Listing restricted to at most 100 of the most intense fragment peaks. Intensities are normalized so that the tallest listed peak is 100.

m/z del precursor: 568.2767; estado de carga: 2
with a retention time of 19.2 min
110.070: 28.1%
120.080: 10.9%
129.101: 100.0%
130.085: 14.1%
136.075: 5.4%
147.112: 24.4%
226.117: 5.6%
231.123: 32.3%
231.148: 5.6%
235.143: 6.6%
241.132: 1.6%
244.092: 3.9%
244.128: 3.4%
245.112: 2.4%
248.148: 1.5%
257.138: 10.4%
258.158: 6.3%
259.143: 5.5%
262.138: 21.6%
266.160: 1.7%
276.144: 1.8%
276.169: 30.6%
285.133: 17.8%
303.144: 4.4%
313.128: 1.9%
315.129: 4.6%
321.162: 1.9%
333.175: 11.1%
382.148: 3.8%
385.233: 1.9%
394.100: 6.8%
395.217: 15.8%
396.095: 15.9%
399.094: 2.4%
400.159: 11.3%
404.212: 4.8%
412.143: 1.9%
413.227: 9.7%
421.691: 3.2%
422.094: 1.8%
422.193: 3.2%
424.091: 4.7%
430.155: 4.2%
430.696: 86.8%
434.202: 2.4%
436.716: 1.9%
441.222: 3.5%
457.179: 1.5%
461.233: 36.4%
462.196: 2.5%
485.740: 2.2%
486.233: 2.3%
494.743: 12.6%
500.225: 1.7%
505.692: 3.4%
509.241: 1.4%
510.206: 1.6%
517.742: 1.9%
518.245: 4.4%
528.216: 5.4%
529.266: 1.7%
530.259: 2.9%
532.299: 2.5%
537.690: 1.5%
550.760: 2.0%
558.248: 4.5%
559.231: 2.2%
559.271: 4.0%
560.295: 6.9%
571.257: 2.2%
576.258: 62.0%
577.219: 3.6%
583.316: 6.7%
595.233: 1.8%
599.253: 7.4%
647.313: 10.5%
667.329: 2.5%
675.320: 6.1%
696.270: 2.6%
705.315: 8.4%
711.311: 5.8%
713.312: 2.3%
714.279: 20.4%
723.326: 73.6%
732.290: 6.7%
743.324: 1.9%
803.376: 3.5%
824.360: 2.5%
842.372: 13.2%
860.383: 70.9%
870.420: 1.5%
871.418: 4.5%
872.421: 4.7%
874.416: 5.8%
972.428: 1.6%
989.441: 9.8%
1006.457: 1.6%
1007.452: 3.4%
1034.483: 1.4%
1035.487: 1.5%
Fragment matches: {"147.112": "y1 +K", "262.138": "y2 +D", "333.175": "y3 +A", "404.212": "y4 +A", "461.233": "y5 +G", "231.123": "y5++", "576.258": "y6 +N(+0.98)", "723.326": "y7 +F", "860.383": "y8 +H", "430.696": "y8++", "494.743": "y9++ +K", "276.169": "b2 +FK", "413.227": "b3 +H", "560.295": "b4 +F", "675.320": "b5 +N(+0.98)", "803.376": "b7 +GA", "874.416": "b8 +A", "989.441": "b9 +D", "129.101": "y1-H2O", "130.085": "y1-NH3", "244.128": "y2-H2O", "245.112": "y2-NH3", "558.248": "y6-H2O", "559.231": "y6-NH3", "705.315": "y7-H2O", "842.372": "y8-H2O", "421.691": "y8-H2O++", "485.740": "y9-H2O++", "486.233": "y9-NH3++", "258.158": "b2-H2O", "259.143": "b2-NH3", "395.217": "b3-H2O", "385.233": "a3", "532.299": "a4", "559.271": "precursor-H2O++", "244.092": "internal-N(+0.98)GA", "257.138": "internal-HF-CO", "266.160": "internal-KH", "285.133": "internal-HF", "315.129": "internal-N(+0.98)GAA", "400.159": "internal-HFN(+0.98)", "457.179": "internal-HFN(+0.98)G", "110.070": "immonium H", "120.080": "immonium F", "422.193": "y8-H2O++ isotope"}
Best match: FKHFN(+0.98)GAADK 99%
Mods: deamidation on N5
Precursor mass error: -6.1 ppm
Intensity explained: 79%
Backbone bonds with an ion: 9 of 9
Organism: Flavobacterium johnsoniae
Order not fixed by the main ion series: none

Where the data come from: The sample material stems from Flavobacterium johnsoniae UW101. Experimental condition: strain: UW101; material: soluble fraction; extract: SDS-PAGE gel bands, trypsin digest. Digestion enzyme: trypsin. Data acquired on Orbitrap Fusion Lumos.